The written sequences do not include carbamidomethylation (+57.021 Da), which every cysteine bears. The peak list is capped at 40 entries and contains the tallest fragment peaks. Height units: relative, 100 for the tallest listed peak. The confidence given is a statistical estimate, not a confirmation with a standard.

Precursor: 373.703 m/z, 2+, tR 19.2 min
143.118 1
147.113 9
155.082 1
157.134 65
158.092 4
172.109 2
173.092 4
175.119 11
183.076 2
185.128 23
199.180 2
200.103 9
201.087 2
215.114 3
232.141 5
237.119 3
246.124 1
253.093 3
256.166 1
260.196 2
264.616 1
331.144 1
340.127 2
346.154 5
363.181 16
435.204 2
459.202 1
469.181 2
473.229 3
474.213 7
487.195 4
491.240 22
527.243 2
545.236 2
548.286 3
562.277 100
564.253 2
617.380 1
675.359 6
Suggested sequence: ALAQMGR (very high, 99%)
PTMs: none
Molecular formula: C30H55N11O9S
Protein: Complement C3 (C3, P01024)
Specificity: one end was not made by the enzyme
Interpreted peaks:
y1 +R: 175.12
y2 +G: 232.14
y3 +M: 363.18
y4 +Q: 491.24
y4^2: 246.12
y5 +A: 562.28
y6 +L: 675.36
b2 +AL: 185.13
b3 +A: 256.17
y1-NH3: 158.09
y2-NH3: 215.11
y3-NH3: 346.15
y4-H2O: 473.23
y4-NH3: 474.21
a2: 157.13
internal-AQ-CO: 172.11
internal-AQ: 200.10
internal-AQM: 331.14

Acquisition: In terms of species, the sample is from Homo sapiens. Protein cleavage by trypsin.